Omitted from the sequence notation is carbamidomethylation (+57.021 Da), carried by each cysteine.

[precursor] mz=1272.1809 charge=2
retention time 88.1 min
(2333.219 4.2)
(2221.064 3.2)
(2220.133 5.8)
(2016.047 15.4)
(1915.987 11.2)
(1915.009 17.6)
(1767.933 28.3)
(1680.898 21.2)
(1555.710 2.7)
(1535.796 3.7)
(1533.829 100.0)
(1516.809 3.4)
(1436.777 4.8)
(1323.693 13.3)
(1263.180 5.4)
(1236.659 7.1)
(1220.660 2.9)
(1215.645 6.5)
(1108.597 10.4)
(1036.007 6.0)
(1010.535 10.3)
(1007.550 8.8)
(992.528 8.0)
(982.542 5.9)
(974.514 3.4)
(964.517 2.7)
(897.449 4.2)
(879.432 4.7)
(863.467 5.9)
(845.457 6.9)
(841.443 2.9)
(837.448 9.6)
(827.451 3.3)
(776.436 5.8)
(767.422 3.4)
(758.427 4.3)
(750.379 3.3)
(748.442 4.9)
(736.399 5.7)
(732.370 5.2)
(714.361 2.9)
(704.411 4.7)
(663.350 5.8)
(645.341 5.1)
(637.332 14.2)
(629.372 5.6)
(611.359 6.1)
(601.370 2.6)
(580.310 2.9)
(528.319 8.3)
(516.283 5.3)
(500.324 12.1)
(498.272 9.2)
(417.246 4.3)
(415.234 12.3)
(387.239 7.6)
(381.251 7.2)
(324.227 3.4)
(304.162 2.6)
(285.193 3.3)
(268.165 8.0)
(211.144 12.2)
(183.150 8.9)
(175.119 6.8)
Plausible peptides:
1) LPLGFTFSFPLSQTGLTVGYLER [high, 99%]
Mods: none
Theoretical neutral mass: 2542.3472 Da
Error: +0.0 ppm
Source protein: Phosphotransferase (PSYICH_LOCUS10601, A0A9P0GGU0)
Protein positions: 144-166
Observed mass: 2542.347 Da
Stretches of unproven order: G15-L16
Ion assignments: 175.119 y1 +R, 304.162 y2 +E, 417.246 y3 +L, 580.310 y4 +Y, 637.332 y5 +G, 736.399 y6 +V, 837.448 y7 +T, 1007.550 y9 +GL, 1108.597 y10 +T, 1236.659 y11 +Q, 1323.693 y12 +S, 1436.777 y13 +L, 1533.829 y14 +P, 767.422 y14²⁺, 1680.898 y15 +F, 1767.933 y16 +S, 1915.009 y17 +F, 2016.047 y18 +T, 2220.133 y20 +GF, 2333.219 y21 +L, 1215.645 y22²⁺ +P, 211.144 b2 +LP, 324.227 b3 +L, 381.251 b4 +G, 528.319 b5 +F, 629.372 b6 +T, 776.436 b7 +F, 863.467 b8 +S, 1010.535 b9 +F, 1516.809 y14-NH3, 611.359 b6-H2O, 758.427 b7-H2O, 845.457 b8-H2O, 992.528 b9-H2O, 183.150 a2, 500.324 a5, 601.370 a6, 748.442 a7, 982.542 a9, 1263.180 parent-H2O²⁺, 268.165 internal-PLG, 415.234 internal-PLGF, 516.283 internal-PLGFT, 663.350 internal-PLGFTF

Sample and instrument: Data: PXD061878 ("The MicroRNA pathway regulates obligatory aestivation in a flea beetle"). The sample was prepared from Psylliodes chrysocephalus. Conditions of this sample: material: whole body, adult females (pool of 4). Digested with trypsin. Instrument: Q Exactive, HCD.